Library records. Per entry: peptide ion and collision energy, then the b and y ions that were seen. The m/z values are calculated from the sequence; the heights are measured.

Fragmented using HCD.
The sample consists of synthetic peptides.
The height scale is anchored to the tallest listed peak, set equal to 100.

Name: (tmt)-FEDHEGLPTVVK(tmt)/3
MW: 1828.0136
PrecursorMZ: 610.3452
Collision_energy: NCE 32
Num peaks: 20
376.276 18 y1
379.687 16 b4++
386.760 26 y5++
444.208 24 b5++
472.719 100 b6++
475.344 29 y2
529.261 25 b7++
574.413 20 y3
577.788 2 b8++
621.308 14 b3
628.311 2 b9++
675.460 15 y4
677.846 1 b10++
758.367 7 b4
772.513 58 y5
885.597 1 y6
887.410 3 b5
942.619 4 y7
944.431 9 b6
1057.515 16 b7

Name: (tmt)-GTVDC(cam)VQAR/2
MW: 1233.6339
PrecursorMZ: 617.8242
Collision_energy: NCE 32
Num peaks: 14
175.119 43 y1
287.192 8 b1
388.239 6 b2
473.283 5 y4
487.308 11 b3
602.335 100 b4
633.314 99 y5
748.341 13 y6
762.365 47 b5
847.409 10 y7
861.434 41 b6
948.457 14 y8
989.492 34 b7
1060.529 33 b8

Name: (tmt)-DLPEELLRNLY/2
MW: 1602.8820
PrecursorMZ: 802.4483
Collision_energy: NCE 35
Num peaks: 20
182.081 3 y1
295.165 3 y2
345.197 100 b1
458.281 66 b2
555.334 3 b3
565.309 7 y4
573.811 2 y9++
598.348 47 b8++
655.369 36 b9++
678.393 7 y5
684.377 24 b4
711.911 31 b10++
791.477 23 y6
813.419 55 b5
920.520 19 y7
926.503 41 b6
1039.587 17 b7
1049.563 6 y8
1146.615 88 y9
1259.699 70 y10

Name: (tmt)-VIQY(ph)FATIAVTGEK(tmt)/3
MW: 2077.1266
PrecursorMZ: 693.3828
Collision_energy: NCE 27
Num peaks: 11
332.197 7 y4++
376.276 32 y1
381.732 6 y5++
505.318 18 y2
562.340 100 y3
663.387 82 y4
762.456 40 y5
813.411 11 b4
833.493 38 y6
1031.516 11 b6
1132.564 22 b7

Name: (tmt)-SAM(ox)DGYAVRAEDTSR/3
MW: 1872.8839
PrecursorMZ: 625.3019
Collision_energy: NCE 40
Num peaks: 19
175.119 42 y1
262.151 7 y2
317.202 11 b1
363.199 96 y3
388.239 16 b2
417.707 4 y7++
467.241 2 y8++
478.226 16 y4
502.760 7 y9++
535.275 2 b3
584.291 4 y10++
607.268 9 y5
612.802 100 y11++
650.302 7 b4
670.315 13 y12++
678.305 27 y6
707.323 11 b5
756.354 4 b12++
870.386 4 b6